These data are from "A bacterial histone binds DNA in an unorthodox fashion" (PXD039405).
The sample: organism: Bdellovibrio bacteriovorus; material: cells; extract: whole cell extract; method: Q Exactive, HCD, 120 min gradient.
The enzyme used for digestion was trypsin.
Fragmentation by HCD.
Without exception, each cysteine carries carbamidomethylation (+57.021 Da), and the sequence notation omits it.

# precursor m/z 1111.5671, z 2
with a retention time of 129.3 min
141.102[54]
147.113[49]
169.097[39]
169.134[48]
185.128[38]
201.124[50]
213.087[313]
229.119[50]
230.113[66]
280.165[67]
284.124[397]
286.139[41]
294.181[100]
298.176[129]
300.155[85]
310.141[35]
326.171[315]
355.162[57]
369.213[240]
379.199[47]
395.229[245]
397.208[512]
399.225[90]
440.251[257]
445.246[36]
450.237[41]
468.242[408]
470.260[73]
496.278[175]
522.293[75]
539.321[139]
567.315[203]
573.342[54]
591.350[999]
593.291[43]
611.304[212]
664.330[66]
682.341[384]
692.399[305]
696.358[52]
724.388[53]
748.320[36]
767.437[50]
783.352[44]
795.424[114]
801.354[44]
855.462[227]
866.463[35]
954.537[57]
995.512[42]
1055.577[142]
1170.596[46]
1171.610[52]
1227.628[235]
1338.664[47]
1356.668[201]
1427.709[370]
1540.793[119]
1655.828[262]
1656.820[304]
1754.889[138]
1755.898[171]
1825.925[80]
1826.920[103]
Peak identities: y1 +K 147.113; y2 +F 294.181; y3 +T 395.229; y5 +PV 591.350; y6 +T 692.399; y7 +Y 855.462; y8 +V 954.537; y9 +T 1055.577; y10 +D 1170.596; y11 +G 1227.628; y12 +E 1356.668; y13 +A 1427.709; y14 +I 1540.793; y15 +D 1655.828; y16 +V 1754.889; y17 +A 1825.925; b2 +AP 169.097; b3 +D 284.124; b4 +L 397.208; b5 +A 468.242; b6 +V 567.315; b7 +D 682.341; b8 +I 795.424; b9 +A 866.463; b10 +E 995.512; y5-H2O 573.342; y12-H2O 1338.664; b4-H2O 379.199; b5-H2O 450.237; b7-H2O 664.330; a2 141.102; a4 369.213; a5 440.251; a6 539.321; LA internal 185.128; TV internal 201.124; PD internal 213.087; DL internal 229.119; TPV-H2O internal 280.165; AVD internal 286.139; TPV internal 298.176; DLA internal 300.155; PDL internal 326.171; DLAV internal 399.225; PVTF internal 445.246; PDLAV internal 496.278; PDLAVD internal 611.304; y15 iso1 1656.820; y16 iso1 1755.898; y17 iso1 1826.920
First choice: APDLAVDIAEGDTVYTPVTFK, 0.99
Mods: none
Matched intensity: 92%
Bonds covered: 18 of 20
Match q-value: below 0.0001
Protein: Uncharacterized protein (B9G79_05660, A0A1Z3N6I4)
Organism: Bdellovibrio bacteriovorus
Precursor neutral mass: 2221.120 Da
Residues whose order the peaks leave open: A1-P2, P17-V18